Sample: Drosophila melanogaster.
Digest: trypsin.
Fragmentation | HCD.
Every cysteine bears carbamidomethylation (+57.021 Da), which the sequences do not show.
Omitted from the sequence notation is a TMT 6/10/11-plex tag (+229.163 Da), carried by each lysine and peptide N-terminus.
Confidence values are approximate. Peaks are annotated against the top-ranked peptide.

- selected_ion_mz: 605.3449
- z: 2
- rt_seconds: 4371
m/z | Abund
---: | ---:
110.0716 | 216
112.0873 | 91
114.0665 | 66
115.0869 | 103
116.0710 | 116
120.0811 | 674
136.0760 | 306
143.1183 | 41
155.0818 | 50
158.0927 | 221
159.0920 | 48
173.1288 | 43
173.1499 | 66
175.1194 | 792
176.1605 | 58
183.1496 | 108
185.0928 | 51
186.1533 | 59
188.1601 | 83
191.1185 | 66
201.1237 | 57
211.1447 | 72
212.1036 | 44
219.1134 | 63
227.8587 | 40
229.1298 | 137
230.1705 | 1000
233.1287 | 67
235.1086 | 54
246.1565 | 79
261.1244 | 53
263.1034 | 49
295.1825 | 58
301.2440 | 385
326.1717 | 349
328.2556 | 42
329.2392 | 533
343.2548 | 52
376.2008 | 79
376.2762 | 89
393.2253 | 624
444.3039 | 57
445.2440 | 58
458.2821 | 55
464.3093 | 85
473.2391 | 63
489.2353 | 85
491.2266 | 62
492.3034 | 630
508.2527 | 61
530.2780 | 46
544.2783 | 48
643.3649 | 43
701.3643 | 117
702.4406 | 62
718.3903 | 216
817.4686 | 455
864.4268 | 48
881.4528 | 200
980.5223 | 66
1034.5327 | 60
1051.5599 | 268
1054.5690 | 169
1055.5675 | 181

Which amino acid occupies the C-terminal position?
R, arginine.

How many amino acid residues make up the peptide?
Residues: 8.

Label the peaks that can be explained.
175.1194 is y1 +R, 246.1565 is y2 +A, 393.2253 is y3 +F, 508.2527 is y4 +D, 718.3903 is y6 +PL, 881.4528 is y7 +Y, 329.2392 is b1 +V, 492.3034 is b2 +Y, 702.4406 is b4 +PL, 817.4686 is b5 +D, 158.0927 is y1-NH3, 229.1298 is y2-NH3, 376.2008 is y3-NH3, 491.2266 is y4-NH3, 701.3643 is y6-NH3, 864.4268 is y7-NH3, 301.2440 is a1, 464.3093 is a2, 183.1496 is internal PL-CO, 191.1185 is internal FA-CO, 211.1447 is internal PL, 219.1134 is internal FA, 233.1287 is internal YP-CO, 235.1086 is internal DF-CO, 261.1244 is internal YP, 263.1034 is internal DF, 326.1717 is internal PLD, 473.2391 is internal PLDF, 489.2353 is internal YPLD, 544.2783 is internal PLDFA, 112.0873 is immonium R-NH3, 120.0811 is immonium F, 136.0760 is immonium Y, 230.1705 is cleaved tag

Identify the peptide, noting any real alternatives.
{"VYPLDFAR": "firm, 99%"}